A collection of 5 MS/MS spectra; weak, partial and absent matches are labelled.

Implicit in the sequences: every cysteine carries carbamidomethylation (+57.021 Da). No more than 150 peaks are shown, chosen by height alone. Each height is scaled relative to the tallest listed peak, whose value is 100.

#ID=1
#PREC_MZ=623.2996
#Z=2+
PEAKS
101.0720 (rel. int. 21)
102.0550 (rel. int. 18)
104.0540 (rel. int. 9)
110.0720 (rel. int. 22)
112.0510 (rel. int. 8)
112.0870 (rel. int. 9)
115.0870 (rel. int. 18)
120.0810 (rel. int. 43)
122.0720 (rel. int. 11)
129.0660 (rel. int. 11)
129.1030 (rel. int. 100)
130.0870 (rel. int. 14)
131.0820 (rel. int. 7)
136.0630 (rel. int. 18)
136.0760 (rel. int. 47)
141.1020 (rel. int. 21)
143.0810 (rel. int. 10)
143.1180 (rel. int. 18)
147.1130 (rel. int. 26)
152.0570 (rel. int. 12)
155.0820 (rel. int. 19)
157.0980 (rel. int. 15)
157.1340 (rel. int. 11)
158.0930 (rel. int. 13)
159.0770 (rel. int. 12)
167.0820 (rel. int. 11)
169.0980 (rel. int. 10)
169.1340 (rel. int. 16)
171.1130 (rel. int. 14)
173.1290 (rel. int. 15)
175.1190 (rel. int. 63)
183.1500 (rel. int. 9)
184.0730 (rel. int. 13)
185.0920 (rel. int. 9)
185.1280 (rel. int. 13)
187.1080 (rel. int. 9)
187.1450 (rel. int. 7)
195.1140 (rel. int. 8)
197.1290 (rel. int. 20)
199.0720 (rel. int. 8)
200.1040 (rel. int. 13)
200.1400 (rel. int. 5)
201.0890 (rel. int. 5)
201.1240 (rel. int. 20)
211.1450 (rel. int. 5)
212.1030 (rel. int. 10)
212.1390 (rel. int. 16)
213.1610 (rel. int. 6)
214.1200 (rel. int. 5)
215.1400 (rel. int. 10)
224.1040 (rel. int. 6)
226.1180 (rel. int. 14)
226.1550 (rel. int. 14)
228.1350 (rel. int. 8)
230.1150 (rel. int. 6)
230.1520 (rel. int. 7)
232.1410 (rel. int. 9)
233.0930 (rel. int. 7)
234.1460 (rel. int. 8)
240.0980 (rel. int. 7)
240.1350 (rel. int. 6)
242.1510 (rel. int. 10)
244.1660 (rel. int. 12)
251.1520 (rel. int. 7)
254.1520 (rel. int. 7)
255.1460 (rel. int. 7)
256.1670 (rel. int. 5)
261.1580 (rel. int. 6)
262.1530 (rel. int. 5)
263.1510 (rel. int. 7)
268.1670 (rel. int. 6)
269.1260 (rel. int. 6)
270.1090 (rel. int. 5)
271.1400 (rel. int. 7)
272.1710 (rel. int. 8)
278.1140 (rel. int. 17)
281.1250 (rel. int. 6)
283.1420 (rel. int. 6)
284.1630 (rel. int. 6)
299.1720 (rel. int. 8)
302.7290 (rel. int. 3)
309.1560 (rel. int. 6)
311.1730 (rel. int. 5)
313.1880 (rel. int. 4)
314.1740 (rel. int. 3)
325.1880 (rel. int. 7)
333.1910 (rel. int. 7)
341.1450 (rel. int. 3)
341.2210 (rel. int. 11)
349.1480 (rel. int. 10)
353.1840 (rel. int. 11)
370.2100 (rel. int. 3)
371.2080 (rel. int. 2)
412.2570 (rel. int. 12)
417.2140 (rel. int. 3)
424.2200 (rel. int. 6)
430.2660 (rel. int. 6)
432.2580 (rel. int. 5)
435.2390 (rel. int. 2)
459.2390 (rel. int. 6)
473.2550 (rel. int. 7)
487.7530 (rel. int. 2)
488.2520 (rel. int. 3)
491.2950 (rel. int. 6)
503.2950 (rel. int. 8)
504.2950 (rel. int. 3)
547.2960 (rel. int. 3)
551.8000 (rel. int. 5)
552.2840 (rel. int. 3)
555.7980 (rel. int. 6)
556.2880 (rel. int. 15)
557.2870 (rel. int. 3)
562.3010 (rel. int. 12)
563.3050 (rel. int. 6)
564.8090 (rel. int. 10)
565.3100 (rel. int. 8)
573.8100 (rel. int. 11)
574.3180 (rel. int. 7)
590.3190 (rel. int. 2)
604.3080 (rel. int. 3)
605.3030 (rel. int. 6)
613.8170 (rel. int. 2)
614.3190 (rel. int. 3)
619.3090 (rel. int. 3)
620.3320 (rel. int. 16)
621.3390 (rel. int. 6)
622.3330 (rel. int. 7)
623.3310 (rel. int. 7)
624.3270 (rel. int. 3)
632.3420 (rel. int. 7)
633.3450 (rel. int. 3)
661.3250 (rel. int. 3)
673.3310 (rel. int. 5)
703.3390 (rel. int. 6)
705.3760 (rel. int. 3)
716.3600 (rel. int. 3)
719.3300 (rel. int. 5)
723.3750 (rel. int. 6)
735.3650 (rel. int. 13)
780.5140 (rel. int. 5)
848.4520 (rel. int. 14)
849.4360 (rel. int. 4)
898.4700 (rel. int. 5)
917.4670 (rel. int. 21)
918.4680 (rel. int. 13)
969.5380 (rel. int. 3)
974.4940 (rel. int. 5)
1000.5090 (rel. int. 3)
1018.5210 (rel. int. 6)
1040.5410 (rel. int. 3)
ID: unassigned

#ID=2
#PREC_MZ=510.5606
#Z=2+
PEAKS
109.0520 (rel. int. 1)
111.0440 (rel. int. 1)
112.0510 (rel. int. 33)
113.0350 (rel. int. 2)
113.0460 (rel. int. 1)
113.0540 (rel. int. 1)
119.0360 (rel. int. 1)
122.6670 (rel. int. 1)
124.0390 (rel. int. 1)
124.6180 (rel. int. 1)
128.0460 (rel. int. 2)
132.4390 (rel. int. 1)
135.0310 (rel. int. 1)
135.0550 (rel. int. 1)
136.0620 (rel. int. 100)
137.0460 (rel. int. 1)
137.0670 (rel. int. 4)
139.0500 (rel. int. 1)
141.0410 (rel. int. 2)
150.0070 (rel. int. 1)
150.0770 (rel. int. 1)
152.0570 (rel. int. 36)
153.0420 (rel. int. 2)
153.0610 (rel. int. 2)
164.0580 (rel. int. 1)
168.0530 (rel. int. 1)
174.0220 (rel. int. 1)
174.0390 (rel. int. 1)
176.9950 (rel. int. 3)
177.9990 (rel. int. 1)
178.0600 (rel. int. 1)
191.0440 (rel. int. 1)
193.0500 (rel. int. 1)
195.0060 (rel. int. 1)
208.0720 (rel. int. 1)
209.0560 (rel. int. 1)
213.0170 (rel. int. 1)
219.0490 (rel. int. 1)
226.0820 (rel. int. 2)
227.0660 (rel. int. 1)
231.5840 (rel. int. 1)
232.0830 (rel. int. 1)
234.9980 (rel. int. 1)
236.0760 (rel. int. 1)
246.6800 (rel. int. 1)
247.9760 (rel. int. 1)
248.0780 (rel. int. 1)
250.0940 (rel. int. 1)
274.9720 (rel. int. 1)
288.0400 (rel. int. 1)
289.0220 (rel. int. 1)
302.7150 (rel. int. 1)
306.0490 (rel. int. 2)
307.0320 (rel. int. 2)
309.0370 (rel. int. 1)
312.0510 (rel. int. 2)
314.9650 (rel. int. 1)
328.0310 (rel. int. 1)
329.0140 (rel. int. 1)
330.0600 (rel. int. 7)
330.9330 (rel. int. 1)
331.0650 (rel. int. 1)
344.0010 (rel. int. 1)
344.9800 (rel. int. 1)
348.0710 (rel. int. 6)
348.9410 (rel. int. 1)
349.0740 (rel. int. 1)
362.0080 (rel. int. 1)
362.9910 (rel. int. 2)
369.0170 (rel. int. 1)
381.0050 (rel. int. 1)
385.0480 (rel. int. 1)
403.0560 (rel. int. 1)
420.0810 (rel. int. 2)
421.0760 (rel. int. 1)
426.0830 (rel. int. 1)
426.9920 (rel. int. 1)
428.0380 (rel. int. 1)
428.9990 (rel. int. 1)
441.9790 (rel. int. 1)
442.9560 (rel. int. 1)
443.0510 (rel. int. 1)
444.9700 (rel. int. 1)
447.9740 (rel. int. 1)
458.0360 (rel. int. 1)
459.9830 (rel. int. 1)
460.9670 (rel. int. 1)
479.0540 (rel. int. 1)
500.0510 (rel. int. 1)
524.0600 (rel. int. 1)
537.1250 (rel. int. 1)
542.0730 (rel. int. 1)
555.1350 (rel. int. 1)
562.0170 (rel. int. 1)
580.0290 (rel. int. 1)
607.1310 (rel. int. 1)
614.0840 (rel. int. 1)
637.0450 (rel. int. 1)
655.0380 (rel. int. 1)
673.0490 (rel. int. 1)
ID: no confident match

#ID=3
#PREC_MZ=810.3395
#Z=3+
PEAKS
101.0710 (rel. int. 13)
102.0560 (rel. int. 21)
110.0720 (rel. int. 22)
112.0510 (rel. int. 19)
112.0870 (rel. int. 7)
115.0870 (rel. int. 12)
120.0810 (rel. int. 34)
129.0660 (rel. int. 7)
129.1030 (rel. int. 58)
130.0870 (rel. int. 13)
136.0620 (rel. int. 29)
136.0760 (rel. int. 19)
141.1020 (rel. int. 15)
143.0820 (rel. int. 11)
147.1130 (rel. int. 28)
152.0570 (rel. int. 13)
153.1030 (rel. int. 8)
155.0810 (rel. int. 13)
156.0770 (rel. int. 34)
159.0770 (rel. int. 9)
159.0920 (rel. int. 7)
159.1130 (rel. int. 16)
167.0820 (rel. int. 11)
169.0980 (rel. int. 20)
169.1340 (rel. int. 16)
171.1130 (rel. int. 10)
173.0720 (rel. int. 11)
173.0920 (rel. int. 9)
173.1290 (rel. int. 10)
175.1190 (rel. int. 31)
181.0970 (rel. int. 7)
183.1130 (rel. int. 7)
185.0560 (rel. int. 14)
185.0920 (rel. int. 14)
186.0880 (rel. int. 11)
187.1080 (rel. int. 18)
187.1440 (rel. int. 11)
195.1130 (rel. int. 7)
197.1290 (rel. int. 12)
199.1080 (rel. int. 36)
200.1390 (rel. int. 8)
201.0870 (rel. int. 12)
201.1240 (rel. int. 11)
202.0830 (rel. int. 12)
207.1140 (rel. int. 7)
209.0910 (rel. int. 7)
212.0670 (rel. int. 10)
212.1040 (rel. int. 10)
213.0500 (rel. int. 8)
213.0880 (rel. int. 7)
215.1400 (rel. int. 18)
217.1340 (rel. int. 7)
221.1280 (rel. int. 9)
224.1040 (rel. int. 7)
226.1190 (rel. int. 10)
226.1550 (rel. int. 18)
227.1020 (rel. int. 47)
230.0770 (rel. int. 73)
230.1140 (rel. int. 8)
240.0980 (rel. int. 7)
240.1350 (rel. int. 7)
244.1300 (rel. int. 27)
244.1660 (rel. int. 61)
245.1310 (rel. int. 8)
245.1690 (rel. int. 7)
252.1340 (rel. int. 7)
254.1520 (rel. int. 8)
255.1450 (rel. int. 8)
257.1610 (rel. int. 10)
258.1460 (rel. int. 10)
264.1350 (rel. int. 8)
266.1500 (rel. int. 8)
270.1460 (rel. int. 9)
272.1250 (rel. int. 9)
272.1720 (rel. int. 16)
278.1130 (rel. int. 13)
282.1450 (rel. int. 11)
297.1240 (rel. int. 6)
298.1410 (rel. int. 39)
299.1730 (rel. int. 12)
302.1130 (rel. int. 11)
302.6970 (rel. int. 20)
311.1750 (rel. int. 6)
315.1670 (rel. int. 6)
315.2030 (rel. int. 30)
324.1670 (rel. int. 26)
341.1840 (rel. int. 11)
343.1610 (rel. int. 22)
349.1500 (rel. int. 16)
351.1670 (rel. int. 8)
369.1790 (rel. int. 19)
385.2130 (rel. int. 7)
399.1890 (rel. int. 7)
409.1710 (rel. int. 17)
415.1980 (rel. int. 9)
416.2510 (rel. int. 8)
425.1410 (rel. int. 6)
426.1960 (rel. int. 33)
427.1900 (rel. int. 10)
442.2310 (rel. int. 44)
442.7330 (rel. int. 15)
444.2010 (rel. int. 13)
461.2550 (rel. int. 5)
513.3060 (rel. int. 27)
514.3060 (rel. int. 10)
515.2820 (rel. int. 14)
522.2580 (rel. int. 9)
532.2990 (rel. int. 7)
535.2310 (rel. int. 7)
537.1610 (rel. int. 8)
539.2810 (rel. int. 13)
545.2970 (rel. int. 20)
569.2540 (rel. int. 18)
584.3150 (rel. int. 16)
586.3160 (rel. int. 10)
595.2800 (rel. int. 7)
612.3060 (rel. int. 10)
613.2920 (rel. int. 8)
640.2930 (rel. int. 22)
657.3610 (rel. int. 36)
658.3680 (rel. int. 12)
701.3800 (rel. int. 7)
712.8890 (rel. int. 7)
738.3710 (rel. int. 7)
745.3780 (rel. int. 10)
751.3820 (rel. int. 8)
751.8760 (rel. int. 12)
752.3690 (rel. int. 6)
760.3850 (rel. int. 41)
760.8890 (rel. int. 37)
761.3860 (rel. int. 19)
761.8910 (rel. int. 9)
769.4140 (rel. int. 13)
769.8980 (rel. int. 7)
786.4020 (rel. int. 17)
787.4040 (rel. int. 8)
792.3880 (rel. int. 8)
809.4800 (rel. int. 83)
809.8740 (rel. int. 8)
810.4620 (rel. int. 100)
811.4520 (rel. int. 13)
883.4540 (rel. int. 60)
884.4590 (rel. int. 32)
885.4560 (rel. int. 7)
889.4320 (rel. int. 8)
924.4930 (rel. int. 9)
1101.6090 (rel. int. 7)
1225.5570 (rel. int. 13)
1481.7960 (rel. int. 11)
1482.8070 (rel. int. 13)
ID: no confident match

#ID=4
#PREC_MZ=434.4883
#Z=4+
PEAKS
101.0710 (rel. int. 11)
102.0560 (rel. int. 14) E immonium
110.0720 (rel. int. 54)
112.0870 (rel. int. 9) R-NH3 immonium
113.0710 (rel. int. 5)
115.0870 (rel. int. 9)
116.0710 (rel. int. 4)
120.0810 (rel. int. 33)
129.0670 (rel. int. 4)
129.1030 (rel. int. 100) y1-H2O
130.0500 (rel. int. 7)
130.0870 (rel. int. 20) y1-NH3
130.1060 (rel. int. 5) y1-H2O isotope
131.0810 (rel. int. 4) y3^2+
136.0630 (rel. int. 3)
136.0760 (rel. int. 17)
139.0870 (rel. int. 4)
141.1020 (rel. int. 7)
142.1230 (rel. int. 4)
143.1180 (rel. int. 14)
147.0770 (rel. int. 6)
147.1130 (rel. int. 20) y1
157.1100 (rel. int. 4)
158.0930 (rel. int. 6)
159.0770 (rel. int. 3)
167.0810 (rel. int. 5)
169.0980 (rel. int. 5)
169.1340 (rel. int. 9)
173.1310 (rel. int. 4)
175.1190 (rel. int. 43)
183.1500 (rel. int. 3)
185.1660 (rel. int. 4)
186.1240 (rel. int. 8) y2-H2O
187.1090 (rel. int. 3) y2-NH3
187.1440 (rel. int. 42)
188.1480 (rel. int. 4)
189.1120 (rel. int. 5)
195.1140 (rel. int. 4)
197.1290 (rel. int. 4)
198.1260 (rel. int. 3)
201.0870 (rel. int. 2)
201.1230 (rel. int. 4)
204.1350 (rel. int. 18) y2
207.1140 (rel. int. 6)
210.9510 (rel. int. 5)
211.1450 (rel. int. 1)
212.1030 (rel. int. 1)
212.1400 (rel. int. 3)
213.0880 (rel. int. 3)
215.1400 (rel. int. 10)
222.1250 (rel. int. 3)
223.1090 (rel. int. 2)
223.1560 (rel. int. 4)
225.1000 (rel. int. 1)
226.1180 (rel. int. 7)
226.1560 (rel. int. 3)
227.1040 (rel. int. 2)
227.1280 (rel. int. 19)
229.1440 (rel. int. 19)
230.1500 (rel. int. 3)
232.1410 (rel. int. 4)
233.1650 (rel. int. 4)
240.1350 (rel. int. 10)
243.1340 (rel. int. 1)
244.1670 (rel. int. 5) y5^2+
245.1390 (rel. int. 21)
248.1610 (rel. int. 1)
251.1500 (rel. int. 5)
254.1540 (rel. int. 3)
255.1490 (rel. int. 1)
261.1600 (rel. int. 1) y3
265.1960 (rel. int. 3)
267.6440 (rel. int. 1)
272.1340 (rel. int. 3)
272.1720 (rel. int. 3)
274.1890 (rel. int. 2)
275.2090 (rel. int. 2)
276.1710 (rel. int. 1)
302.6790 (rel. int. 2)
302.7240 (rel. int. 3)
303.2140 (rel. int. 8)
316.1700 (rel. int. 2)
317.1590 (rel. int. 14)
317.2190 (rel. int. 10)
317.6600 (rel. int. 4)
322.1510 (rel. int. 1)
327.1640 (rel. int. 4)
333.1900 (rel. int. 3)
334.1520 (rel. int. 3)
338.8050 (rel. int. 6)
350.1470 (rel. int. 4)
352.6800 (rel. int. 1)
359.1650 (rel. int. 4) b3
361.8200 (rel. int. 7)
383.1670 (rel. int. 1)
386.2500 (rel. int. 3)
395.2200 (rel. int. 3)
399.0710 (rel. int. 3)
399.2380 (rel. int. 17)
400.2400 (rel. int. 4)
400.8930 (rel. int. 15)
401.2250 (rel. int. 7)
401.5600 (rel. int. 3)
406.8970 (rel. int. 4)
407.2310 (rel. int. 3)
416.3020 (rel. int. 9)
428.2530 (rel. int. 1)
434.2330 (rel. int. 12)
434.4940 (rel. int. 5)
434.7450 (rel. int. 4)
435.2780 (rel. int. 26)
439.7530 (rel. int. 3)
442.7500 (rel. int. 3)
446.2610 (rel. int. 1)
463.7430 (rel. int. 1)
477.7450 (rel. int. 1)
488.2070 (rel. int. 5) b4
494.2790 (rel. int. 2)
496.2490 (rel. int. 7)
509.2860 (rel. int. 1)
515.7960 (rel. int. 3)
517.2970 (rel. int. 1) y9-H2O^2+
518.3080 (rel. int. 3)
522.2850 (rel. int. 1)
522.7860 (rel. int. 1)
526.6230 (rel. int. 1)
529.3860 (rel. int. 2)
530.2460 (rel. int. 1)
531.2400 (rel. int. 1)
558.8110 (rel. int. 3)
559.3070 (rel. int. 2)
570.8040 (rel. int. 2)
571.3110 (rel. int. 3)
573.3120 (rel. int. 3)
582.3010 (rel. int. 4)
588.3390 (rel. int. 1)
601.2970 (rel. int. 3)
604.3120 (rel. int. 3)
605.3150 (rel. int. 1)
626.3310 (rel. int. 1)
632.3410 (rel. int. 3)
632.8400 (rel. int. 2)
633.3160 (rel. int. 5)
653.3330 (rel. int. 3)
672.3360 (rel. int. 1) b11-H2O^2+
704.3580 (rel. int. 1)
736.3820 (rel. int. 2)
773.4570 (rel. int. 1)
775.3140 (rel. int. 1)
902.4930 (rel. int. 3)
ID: TWAEVPLS[Phospho]RKLIGGK
Confidence in the match: 0.20
Also possible: T[Phospho]WAEVPLSRKLIGGK (0.05); other (0.75)
The fragments leave the site open.

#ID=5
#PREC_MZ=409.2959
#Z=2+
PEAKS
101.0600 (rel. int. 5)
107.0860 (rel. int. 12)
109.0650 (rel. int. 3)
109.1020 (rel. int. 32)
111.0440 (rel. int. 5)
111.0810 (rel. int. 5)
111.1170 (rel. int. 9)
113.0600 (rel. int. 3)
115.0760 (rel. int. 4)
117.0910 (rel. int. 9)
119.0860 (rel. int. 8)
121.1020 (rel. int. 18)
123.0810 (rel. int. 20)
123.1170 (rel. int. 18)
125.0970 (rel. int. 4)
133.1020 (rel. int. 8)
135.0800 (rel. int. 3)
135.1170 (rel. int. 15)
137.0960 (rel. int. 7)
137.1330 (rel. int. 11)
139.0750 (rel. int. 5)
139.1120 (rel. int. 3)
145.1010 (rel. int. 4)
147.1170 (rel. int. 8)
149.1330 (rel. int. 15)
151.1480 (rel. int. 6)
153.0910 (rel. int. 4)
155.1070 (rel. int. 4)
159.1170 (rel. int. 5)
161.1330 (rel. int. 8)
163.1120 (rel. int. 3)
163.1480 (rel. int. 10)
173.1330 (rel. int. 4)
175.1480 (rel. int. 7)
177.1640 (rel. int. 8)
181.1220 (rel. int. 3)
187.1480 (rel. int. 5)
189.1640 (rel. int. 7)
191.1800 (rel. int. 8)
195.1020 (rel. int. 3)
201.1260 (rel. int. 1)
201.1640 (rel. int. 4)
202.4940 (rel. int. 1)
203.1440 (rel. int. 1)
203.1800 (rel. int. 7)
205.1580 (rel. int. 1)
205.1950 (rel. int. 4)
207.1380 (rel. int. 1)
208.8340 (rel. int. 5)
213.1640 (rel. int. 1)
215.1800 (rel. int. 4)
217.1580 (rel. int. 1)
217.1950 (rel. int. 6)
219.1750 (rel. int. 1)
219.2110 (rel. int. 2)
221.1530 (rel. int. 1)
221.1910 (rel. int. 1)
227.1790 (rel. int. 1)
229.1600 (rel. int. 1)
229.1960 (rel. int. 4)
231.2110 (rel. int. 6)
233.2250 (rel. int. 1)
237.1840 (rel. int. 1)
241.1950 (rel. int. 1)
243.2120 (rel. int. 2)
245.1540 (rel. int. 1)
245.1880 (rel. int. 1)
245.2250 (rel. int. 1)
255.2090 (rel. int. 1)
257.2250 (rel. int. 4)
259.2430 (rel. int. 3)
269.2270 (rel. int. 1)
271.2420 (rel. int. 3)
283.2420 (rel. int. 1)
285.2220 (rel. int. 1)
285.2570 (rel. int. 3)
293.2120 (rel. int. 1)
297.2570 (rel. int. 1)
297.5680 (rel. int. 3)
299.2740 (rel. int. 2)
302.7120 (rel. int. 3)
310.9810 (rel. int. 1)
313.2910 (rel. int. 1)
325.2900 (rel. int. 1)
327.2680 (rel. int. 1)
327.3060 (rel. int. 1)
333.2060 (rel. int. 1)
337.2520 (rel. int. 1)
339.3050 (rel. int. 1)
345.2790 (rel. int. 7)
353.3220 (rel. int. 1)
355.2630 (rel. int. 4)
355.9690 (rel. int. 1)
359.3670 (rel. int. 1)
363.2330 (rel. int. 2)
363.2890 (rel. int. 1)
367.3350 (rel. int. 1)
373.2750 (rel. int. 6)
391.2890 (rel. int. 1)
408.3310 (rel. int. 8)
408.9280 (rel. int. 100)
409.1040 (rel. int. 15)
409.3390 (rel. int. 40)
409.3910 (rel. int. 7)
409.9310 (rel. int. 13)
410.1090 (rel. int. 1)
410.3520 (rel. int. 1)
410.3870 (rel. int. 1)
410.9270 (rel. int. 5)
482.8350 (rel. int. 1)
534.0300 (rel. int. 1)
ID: no confident match

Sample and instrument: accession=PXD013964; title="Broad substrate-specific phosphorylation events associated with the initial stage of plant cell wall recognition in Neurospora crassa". The sample comes from Neurospora crassa. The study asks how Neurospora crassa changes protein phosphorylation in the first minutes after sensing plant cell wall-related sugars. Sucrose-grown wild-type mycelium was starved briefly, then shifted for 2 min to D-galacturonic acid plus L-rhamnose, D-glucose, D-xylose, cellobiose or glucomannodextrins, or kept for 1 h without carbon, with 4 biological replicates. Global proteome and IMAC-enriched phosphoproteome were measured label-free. The proteins had been digested by trypsin. These spectra were measured on Q Exactive.